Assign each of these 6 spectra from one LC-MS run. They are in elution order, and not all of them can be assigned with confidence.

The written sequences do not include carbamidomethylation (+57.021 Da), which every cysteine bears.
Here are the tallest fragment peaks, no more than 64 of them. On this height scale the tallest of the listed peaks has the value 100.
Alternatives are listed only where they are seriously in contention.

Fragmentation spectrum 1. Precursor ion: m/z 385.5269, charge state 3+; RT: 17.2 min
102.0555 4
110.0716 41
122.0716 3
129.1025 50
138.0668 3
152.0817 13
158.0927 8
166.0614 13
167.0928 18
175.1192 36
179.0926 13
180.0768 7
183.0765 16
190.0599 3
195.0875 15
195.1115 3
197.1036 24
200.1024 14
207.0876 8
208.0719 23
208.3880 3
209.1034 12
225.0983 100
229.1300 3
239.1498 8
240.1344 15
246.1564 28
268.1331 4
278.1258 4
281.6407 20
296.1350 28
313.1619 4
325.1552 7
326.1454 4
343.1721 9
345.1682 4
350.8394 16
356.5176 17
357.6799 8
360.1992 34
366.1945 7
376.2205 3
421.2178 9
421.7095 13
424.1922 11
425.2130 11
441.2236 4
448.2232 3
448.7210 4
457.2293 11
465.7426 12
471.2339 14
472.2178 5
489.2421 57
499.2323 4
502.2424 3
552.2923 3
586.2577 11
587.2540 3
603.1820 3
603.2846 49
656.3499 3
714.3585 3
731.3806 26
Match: SHAQKNENAR - almost certain
Calculated mass: 1153.5588 Da
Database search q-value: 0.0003
Organism: Homo sapiens
Order taken from the database: none
Matched peaks: 225.0983 = b_2, 489.2421 = y_4, 603.2846 = y_5, 110.0716 = imm(H), 175.1192 = y_1, 360.1992 = y_3, 246.1564 = y_2, 296.1350 = b_3, 731.3806 = y_6, 197.1036 = a_2, 356.5176 = y_9^3, 200.1024 = AQ internal, 471.2339 = y_4-H2O, 421.7095 = y_7-NH3^2, 209.1034 = HA internal, 465.7426 = y_8^2, 457.2293 = y_8-NH3^2, 424.1922 = b_4, 586.2577 = y_5-NH3, 343.1721 = y_3-NH3, 421.2178 = y_7-H2O^2, 207.0876 = b_2-H2O, 158.0927 = y_1-NH3, 357.6799 = y_6-NH3^2, 325.1552 = b_6-NH3^2, 366.1945 = y_6^2, 472.2178 = y_4-NH3, 102.0555 = imm(E), 268.1331 = b_5-NH3^2, 278.1258 = b_3-H2O, 229.1300 = y_2-NH3, 714.3585 = y_6-NH3, 552.2923 = b_5

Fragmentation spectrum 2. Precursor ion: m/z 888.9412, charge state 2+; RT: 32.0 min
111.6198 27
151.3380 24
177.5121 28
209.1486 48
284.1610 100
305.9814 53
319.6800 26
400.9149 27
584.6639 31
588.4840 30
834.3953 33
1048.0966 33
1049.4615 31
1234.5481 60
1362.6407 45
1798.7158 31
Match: ISTLQANSQTQDESVR - about even
Matched peaks: 284.1610 = b_3-H2O, 1234.5481 = y_11, 1362.6407 = y_12, 834.3953 = y_7

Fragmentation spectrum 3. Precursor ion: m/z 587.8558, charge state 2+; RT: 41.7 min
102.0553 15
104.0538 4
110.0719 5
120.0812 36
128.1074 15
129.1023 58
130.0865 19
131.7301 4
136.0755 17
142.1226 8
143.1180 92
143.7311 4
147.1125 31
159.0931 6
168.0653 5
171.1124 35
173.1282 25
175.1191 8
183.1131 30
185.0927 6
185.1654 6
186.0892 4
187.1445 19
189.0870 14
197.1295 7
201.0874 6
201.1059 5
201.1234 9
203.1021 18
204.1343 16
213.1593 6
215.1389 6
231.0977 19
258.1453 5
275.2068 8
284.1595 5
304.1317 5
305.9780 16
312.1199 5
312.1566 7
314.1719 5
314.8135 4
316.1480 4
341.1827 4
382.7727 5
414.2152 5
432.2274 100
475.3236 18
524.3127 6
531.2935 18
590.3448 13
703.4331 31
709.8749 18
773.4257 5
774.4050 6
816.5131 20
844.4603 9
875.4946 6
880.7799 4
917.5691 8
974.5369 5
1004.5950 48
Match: AVSTLIDSLKK - almost certain
Calculated mass: 1173.6969 Da
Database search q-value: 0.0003
Organism: Homo sapiens
Order taken from the database: A1-V2, S8-L9
Matched peaks: 143.1180 = a_2, 129.1023 = y_1-H2O, 1004.5950 = y_9, 171.1124 = b_2, 703.4331 = y_6, 147.1125 = y_1, 816.5131 = y_7, 130.0865 = y_1-NH3, 475.3236 = y_4, 590.3448 = y_5, 917.5691 = y_8, 275.2068 = y_2, 258.1453 = b_3, 316.1480 = IDS internal, 341.1827 = b_4-H2O

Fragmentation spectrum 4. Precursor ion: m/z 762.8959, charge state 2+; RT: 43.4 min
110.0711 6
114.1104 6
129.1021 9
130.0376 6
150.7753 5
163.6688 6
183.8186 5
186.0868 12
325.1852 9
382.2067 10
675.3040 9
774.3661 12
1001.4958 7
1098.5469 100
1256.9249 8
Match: GQAGLPGGLVSPGSGDR - highly likely
Calculated mass: 1523.7692 Da
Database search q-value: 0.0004
Organism: Homo sapiens
Order taken from the database: G1-Q2, A3-L5, G7-L9, S11-R17
Matched peaks: 1098.5469 = y_12, 186.0868 = b_2, 774.3661 = y_8, 675.3040 = y_7, 325.1852 = GLPG internal, 1001.4958 = y_11

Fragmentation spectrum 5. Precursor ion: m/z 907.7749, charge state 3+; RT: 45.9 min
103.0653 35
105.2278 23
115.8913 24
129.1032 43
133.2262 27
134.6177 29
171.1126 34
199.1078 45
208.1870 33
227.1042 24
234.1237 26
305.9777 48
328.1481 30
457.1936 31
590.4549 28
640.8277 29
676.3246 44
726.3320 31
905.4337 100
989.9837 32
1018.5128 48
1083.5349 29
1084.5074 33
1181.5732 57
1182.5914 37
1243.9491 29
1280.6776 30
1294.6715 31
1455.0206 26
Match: TPEEVSTPAEEEKLYLQTPTSSER - highly likely
Calculated mass: 2720.3028 Da
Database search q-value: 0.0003
Organism: Homo sapiens
Order taken from the database: T1-P2, S6-K13, Q17-T18, P19-R24
Matched peaks: 905.4337 = y_8, 1181.5732 = y_10, 1018.5128 = y_9, 199.1078 = b_2, 676.3246 = y_6, 171.1126 = a_2, 457.1936 = b_4, 726.3320 = b_7-H2O, 1294.6715 = y_11, 328.1481 = b_3, 1083.5349 = y_19^2, 227.1042 = PE internal

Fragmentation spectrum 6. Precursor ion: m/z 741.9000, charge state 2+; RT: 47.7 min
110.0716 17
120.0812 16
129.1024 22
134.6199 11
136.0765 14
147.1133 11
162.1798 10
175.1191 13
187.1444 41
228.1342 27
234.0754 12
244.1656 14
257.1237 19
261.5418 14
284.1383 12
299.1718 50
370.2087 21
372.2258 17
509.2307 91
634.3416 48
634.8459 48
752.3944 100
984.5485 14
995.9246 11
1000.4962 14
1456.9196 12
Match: INAAIFTPPAQDPK - almost certain
Calculated mass: 1481.7878 Da
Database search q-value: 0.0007
Organism: Homo sapiens
Order taken from the database: I1-N2, I5-T7, P8-D12
Matched peaks: 752.3944 = y_7, 299.1718 = b_3, 228.1342 = b_2, 129.1024 = y_1-H2O, 370.2087 = b_4, 257.1237 = NAA internal, 120.0812 = imm(F), 244.1656 = y_2, 147.1133 = y_1

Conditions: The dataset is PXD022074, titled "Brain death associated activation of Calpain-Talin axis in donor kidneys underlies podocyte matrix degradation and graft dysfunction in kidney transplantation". Sample from Homo sapiens. Recorded for this sample: run type: fraction series; material: kidney cortex biopsy, pooled; fraction: gel slice 05. Peptides were generated by digestion with trypsin. Mass spectrometer: Q Exactive HF.